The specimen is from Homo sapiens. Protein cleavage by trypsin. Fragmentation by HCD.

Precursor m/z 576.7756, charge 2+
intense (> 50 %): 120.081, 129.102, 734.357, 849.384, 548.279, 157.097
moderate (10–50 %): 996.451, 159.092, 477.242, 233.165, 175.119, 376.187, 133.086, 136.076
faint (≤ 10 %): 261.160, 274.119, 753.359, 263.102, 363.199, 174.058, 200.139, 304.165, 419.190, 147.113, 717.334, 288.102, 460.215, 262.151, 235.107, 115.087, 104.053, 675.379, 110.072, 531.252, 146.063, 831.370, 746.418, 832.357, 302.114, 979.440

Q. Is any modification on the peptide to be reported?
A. Yes, the following: carbamylation on the N-terminus.

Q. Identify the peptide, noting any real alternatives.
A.
#1 [+43.0058]-LFDWANTSR, probability 99%

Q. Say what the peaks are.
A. 175.119: y1; 262.151: y2; 363.199: y3; 477.242: y4; 548.279: y5; 734.357: y6; 849.384: y7; 996.451: y8; 157.097: b1; 304.165: b2; 419.190: b3; 460.215: y4-NH3; 531.252: y5-NH3; 717.334: y6-NH3; 831.370: y7-H2O; 832.357: y7-NH3; 129.102: a1; 235.107: int(FD-CO); 263.102: int(FD); 274.119: int(DW-CO); 302.114: int(DW); 120.081: imm. F; 159.092: imm. W

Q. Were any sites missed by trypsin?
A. Zero missed sites.

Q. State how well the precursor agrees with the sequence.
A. Theoretical m/z = 576.7753, thus error = +0.6 ppm.

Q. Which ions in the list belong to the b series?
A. b1, b2 and b3.